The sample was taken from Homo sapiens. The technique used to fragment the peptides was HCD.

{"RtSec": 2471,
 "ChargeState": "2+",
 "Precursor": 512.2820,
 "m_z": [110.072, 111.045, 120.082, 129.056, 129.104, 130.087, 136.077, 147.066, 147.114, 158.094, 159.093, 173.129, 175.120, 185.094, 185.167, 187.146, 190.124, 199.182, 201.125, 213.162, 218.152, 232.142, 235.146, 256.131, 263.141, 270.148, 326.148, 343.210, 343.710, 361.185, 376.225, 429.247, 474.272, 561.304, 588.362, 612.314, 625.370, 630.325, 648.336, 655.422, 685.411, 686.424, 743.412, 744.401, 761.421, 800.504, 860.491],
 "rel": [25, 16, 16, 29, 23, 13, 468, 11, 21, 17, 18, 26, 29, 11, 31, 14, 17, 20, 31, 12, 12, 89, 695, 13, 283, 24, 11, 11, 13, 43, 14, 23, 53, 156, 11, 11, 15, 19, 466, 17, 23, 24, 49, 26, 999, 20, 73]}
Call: YVLSSIEGR
ID confidence: confident, 99%
Modified residues: none; Molecular formula: C45H74N12O15; Mass error: +9.6 ppm; Share of listed intensity explained: 89%; Species: Homo sapiens; Neutral mass: 1022.549 Da; Stretches of unproven order: none
Interpreted peaks: 136.077: immonium Y, 158.094: y1-17, 173.129: internal LS-28, 175.120: y1, 185.167: internal VL-28, 201.125: internal LS, 213.162: internal VL, 232.142: y2, 235.146: a2, 263.141: b2, 361.185: y3, 376.225: b3, 474.272: y4, 561.304: y5, 630.325: y6-18, 648.336: y6, 743.412: y7-18, 744.401: y7-17, 761.421: y7, 860.491: y8